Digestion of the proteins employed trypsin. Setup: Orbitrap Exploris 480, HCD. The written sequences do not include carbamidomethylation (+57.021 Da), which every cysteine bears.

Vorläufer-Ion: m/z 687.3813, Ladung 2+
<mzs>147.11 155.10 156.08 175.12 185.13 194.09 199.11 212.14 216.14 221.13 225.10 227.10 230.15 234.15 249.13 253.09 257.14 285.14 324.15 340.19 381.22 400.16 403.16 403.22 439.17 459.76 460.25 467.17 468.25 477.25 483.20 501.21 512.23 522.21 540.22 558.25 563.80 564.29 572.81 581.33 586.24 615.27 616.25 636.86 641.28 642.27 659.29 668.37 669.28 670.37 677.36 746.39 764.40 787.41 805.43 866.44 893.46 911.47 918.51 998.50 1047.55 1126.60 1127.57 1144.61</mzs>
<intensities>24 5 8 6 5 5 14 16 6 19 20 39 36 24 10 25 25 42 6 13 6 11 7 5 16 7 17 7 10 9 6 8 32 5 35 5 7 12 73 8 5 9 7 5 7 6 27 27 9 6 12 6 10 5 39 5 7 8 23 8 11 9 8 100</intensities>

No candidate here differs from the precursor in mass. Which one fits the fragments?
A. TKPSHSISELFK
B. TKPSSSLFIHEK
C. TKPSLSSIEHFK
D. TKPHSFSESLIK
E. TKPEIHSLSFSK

TKPEIHSLSFSK, labeled E. Series b and y, matched ions: 6 for A, 6 for B, 6 for C, 6 for D and 15 for E.

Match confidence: 0.99
Fragment ions: {"y1": 147.11, "int. PE-CO": 199.11, "b2-H2O": 212.14, "y2-H2O": 216.14, "int. HS": 225.10, "int. PE": 227.10, "b2": 230.15, "y2": 234.15, "int. PEI": 340.19, "y3": 381.22, "y7++": 403.22, "y8++": 459.76, "y4": 468.25, "int. PEIH": 477.25, "y10-H2O++": 563.80, "y10-NH3++": 564.29, "y10++": 572.81, "y5": 581.33, "y11++": 636.86, "y6": 668.37, "int. PEIHSL": 677.36, "y7-H2O": 787.41, "y7": 805.43, "y8": 918.51, "y9": 1047.55, "y10-H2O": 1126.60, "y10-NH3": 1127.57, "y10": 1144.61}